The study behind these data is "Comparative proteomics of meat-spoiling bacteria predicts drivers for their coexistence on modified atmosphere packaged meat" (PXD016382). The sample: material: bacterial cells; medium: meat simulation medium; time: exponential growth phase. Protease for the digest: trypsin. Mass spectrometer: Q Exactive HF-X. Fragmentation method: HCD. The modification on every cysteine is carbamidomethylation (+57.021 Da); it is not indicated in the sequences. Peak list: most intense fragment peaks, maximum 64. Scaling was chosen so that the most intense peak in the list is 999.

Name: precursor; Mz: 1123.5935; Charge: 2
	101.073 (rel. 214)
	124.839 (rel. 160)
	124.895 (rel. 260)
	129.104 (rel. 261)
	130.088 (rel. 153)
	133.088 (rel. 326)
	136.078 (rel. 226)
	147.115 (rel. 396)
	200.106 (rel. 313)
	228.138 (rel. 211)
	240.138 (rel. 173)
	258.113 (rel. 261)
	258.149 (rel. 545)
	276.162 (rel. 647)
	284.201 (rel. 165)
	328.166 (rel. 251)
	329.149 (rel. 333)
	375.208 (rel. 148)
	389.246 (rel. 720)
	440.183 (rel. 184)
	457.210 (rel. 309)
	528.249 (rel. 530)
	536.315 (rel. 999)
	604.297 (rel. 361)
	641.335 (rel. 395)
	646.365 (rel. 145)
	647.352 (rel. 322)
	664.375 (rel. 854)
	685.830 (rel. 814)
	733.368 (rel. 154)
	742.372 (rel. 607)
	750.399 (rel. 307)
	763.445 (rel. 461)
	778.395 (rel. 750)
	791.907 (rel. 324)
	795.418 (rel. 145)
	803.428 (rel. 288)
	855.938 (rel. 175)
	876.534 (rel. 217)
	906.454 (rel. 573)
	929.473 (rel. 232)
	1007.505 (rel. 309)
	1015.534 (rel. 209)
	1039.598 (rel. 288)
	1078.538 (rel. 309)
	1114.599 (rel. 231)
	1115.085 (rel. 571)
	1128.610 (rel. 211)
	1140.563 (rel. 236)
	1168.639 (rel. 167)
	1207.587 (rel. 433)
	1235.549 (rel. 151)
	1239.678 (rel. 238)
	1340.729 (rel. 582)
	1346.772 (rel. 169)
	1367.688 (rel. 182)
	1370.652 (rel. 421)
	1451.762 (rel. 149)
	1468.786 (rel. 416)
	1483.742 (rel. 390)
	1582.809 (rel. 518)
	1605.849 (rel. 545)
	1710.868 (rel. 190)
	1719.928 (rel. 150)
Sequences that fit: {"AQQEALHQTAEYLVQFIEK": "99%"}
PTMs: none; Elemental formula: C101H156N26O32; Calculated monoisotopic mass: 2245.1379 Da; Error: +15.4 ppm; Share of listed intensity explained: 88%; Bonds covered: 17 of 18; Protein match: Carbamate kinase (arcC, A0AAW8RBD1); Position in protein: 24-42; Protein's organism: Carnobacterium divergens; Residues the ladder does not order: A1-Q2
Ions assigned: Q immonium (101.073); y1-H2O (129.104); y1-NH3 (130.088); Y immonium (136.078); y1 (147.115); b2 (200.106); internal-VQ (228.138); internal-QE (258.113); y2-H2O (258.149); y2 (276.162); b3 (328.166); internal-QEA (329.149); internal-VQF (375.208); y3 (389.246); b4-NH3 (440.183); b4 (457.210); b5 (528.249); y4 (536.315); b11++ (604.297); b6 (641.335); y5-H2O (646.365); y5-NH3 (647.352); y5 (664.375); b12++ (685.830); b13-H2O++ (733.368); b13++ (742.372); a7 (750.399); y6 (763.445); b7 (778.395); b14++ (791.907); y13++ (803.428); b15++ (855.938); y7 (876.534); b8 (906.454); b16++ (929.473); b9 (1007.505); y17-NH3++ (1015.534); y8 (1039.598); b10 (1078.538); precursor-NH3++ (1115.085); y9 (1168.639); b11 (1207.587); y10 (1239.678); y11 (1340.729); b12 (1370.652); y12-NH3 (1451.762); y12 (1468.786); b13 (1483.742); b14 (1582.809); y13 (1605.849); b15 (1710.868)